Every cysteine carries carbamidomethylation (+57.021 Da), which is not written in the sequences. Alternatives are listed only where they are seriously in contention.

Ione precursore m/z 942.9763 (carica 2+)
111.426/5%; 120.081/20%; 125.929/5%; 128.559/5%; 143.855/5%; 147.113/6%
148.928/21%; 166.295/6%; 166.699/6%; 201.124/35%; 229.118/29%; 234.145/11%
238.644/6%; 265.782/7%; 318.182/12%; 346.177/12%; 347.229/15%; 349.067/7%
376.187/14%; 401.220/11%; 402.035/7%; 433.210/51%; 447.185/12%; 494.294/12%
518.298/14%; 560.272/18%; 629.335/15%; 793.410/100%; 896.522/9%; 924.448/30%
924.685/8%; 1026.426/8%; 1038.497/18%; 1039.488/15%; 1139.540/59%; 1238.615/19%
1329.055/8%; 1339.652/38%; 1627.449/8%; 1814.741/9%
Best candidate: DLFGLTVTNMPSDFLSK, 0.99
PTMs: none | Chemical formula: C85H133N19O27S | Calculated monoisotopic mass: 1883.9339 Da | Precursor mass error: +2.2 ppm | Matched intensity: 74% | Bonds covered: 13 of 16 | Observed mass: 1883.938 Da | Stretches of unproven order: D1-L2, P11-D13
Matched peaks:
  793.410 y7
  1139.540 y10
  433.210 b4
  1339.652 y12
  201.124 a2
  924.448 y8
  229.118 b2
  120.081 imm(F)
  1238.615 y11
  1038.497 y9
  560.272 int(PSDFL)
  629.335 b6-H2O
  347.229 y3
  376.187 b3
  447.185 int(PSDF)
  318.182 int(LFG)
  494.294 y4
  234.145 y2
  147.113 y1

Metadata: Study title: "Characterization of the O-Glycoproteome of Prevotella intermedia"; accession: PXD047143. Source species: Prevotella intermedia ATCC 25611 = DSM 20706. The sample: strain: ATCC 25611. The proteins underwent trypsin digestion. For these measurements the instrument was Orbitrap Fusion Lumos.